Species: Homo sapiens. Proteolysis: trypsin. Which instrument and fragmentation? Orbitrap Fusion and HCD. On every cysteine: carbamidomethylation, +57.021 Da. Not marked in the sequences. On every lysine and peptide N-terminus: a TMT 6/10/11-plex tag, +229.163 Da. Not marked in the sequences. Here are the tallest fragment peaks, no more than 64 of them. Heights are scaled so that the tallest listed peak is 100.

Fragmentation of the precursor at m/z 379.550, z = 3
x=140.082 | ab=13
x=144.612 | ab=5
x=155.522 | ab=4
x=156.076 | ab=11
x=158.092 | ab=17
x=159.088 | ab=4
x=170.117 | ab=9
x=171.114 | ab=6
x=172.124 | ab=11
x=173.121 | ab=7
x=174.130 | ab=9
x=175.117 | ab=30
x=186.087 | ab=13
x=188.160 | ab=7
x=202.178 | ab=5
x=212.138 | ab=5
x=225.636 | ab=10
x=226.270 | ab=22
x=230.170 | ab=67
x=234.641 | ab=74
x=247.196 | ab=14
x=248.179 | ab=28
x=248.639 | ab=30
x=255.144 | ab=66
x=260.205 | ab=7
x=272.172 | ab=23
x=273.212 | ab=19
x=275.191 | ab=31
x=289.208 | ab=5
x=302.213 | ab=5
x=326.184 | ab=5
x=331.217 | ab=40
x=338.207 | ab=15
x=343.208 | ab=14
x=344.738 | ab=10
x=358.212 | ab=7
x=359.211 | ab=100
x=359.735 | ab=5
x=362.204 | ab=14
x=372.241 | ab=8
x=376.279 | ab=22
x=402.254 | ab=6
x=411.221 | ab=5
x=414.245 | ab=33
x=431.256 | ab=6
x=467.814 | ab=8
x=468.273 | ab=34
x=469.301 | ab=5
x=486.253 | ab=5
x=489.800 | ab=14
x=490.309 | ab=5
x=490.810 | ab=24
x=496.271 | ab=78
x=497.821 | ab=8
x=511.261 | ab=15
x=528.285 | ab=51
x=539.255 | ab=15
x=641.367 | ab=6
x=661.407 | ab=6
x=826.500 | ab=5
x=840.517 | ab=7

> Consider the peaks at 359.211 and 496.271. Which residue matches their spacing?
Peak-to-peak difference 137.060; matches histidine (H), residue mass 137.059.

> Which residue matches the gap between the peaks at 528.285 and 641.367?
Gap: 113.082 | Match: leucine or isoleucine (L/I) | Residue mass: 113.084

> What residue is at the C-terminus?
Arginine [R].

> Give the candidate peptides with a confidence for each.
EHLNAAPR
Reliability: 0.99
Close rivals: none found

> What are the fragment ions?
359.21 b1
496.27 b2
230.17 intact tag
255.14 y2-NH3
528.29 y5
331.22 a1
468.27 a2
414.25 y4
248.64 b2²⁺
175.12 y1
272.17 y2
158.09 y1-NH3
511.26 y5-NH3
362.20 b4²⁺
343.21 y3
186.09 internal NA
641.37 y6
326.18 y3-NH3

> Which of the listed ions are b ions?
b1, b2 and b4.

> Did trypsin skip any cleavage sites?
There are none.

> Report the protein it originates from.
Origin recognition complex subunit 3 (ORC3, Q9UBD5), residues 589 to 596.

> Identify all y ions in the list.
y1, y2, y3, y4, y5 and y6.